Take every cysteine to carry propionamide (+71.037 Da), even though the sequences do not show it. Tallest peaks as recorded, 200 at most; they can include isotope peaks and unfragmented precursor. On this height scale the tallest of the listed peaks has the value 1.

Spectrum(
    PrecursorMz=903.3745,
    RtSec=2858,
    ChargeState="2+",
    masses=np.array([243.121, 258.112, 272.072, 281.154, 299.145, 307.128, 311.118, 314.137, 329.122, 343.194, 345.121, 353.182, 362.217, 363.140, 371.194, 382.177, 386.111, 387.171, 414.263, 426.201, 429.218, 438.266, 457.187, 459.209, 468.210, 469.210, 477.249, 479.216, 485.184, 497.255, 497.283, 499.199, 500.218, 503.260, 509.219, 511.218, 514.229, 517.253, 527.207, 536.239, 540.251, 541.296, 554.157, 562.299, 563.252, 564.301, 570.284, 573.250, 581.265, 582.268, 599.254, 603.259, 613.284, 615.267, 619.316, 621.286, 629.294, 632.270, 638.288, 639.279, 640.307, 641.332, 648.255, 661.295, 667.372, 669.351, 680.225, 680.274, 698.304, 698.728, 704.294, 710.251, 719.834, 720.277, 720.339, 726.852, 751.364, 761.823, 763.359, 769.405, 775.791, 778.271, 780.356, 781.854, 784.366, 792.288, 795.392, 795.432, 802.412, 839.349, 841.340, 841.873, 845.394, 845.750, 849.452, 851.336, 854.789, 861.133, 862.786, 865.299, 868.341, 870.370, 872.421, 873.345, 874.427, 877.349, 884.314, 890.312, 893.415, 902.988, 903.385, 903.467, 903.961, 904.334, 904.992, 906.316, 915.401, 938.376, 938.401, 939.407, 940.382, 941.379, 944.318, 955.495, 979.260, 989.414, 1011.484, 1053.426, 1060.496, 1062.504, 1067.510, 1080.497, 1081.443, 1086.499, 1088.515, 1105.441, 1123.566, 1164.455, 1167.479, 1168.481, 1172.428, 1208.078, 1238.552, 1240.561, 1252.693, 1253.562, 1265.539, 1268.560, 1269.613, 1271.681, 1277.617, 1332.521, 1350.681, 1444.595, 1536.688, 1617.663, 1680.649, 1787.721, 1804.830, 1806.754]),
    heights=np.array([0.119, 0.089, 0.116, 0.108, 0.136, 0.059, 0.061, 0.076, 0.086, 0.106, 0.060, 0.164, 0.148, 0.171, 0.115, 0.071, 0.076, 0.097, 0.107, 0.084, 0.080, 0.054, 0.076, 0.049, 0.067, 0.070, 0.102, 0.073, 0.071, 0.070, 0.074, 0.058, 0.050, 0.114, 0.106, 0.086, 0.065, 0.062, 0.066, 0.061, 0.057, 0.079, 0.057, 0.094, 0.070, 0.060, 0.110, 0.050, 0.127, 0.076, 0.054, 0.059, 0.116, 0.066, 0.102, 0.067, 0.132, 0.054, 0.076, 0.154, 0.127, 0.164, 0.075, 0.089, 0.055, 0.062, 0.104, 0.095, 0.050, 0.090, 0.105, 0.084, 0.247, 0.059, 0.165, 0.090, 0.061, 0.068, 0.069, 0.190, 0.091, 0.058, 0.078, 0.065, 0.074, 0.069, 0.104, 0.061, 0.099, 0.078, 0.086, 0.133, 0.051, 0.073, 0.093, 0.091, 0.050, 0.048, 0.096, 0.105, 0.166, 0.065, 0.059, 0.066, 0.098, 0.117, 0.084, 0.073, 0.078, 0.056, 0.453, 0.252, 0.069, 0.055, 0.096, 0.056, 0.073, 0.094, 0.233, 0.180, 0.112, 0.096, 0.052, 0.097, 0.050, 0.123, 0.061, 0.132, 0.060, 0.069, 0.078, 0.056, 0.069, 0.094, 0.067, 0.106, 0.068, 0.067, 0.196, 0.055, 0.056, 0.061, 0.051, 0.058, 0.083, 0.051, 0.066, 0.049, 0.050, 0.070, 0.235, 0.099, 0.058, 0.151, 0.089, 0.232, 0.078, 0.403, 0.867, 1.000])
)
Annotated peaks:
* 345.12 = b3-H2O
* 363.14 = b3
* 527.21 = y9++
* 563.25 = y5-H2O
* 581.27 = y5
* 582.27 = y5 iso1
* 639.28 = b5
* 841.34 = y7
* 851.34 = b7-NH3
* 868.34 = b7
* 938.40 = y8
* 939.41 = y8 iso1
* 1053.43 = y9
* 1167.48 = y10
* 1168.48 = y10 iso1
* 1617.66 = y13
Proposed peptides:
1. TSCLYNDPEMSSMEK (90%)
Calculated monoisotopic mass: 1804.7318 Da; Error: +1.5 ppm; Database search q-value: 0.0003; Protein: Protein prune homolog 2 (PRUNE2, Q8WUY3); Neutral mass: 1804.734 Da; Order not fixed by the main ion series: T1-S2, L4-Y5, E9-M10, S11-K15

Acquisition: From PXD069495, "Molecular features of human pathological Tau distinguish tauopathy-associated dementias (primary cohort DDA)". The material is from Homo sapiens. Sample conditions: material: cerebral cortex; clinical group: chronic traumatic encephalopathy; extract: sarkosyl-insoluble fraction. Digestion protease: trypsin. Note that the instrument was timsTOF Pro.